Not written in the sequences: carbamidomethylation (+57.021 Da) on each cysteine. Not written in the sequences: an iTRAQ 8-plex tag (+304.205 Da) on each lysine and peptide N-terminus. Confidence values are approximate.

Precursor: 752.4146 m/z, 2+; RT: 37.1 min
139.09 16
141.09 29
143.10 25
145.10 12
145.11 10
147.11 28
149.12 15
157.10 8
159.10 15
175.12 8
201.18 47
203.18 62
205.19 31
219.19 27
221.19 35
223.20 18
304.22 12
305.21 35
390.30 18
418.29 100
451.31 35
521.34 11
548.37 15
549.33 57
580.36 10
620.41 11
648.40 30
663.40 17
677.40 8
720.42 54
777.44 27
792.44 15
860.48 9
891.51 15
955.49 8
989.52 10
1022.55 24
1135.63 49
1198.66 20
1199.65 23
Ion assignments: 305.21 = cleaved tag, 390.30 = a1, 418.29 = b1, 451.31 = y1, 521.34 = a2, 549.33 = b2, 580.36 = y2, 620.41 = a3, 648.40 = b3, 663.40 = y3-CH4SO, 720.42 = precursor-CH4SO²⁺, 777.44 = b4, 792.44 = y4-CH4SO, 860.48 = b5-CH4SO, 891.51 = y5-CH4SO, 955.49 = y5, 989.52 = b6-CH4SO
Best candidate: LMVEM(ox)EK
Confidence in the match: 99%
Could also be: none
PTMs: oxidation on M5; Molecular formula: C51[13C]14H114N14[15N]2O19S2; Calculated monoisotopic mass: 1502.8298 Da; Error: -10.1 ppm; Explained intensity: 46%; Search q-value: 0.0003; Residues whose order the peaks leave open: none

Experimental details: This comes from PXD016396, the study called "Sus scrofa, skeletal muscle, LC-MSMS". The biological material was derived from Sus scrofa domesticus. Experimental condition: run type: fraction series; strain: Duroc x Landrace x Large White crossbred; material: longissimus dorsi skeletal muscle; multiplexed diets: control (1.31% lysine), lysine deficiency (0.83% lysine), lysine rescue, pooled reference; fraction: 8. Cleaved with trypsin. The fragmentation method was HCD, and the measurements were made on Orbitrap Fusion.